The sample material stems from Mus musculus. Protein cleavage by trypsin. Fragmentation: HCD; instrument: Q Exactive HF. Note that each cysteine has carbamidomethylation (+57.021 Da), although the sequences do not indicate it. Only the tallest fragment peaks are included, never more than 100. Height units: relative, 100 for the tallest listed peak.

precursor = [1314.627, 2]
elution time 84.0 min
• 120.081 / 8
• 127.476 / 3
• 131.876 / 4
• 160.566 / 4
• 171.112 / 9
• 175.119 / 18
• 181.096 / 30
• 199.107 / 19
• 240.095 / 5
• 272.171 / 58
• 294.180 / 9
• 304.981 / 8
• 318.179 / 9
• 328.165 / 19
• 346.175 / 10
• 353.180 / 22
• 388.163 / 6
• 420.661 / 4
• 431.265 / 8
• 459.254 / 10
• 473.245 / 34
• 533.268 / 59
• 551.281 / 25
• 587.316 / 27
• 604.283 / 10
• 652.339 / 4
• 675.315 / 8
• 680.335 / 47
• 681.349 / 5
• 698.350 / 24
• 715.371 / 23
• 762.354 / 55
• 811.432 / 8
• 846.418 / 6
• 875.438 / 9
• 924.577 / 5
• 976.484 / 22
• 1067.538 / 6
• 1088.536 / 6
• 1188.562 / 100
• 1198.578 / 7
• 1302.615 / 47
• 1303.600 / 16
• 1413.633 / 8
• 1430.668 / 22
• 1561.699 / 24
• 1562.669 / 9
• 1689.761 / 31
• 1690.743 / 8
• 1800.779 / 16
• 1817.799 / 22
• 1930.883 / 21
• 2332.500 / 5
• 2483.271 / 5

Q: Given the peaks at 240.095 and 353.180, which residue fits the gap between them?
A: The gap equals 113.085 and corresponds to leucine or isoleucine (L/I), which has a residue mass of 113.084.

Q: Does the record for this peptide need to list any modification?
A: Yes, it carries cyclisation to pyroglutamate on the N-terminus.

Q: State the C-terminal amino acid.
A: R, arginine.

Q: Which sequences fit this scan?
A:
  [Gln->pyro-Glu]-QQLPTFLQQMQNPDTLSAMSNPR [0.99]

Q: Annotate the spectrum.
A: y11 1188.56; b5-H2O 533.27; y2 272.17; y7 762.35; b6-H2O 680.34; y12 1302.62; y4 473.25; y15 1689.76; internal-PT-H2O 181.10; internal-PTFLQ 587.32; b5 551.28; b6 698.35; y14 1561.70; internal-PTFLQQ 715.37; y13 1430.67; y9 976.48; b3 353.18; y16 1817.80; y17 1930.88; internal-PTF-H2O 328.17; internal-PT 199.11; y1 175.12; y16-NH3 1800.78; internal-PTF 346.18; y5 604.28; y8 875.44; internal-PT-CO 171.11; y13-NH3 1413.63; y6 675.32; b7 811.43; Imm-F 120.08; b10 1198.58; b9 1067.54; internal-QQM 388.16; b2 240.10

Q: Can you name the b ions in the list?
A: b2, b3, b5, b6, b7, b9 and b10.

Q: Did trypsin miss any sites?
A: Zero missed sites.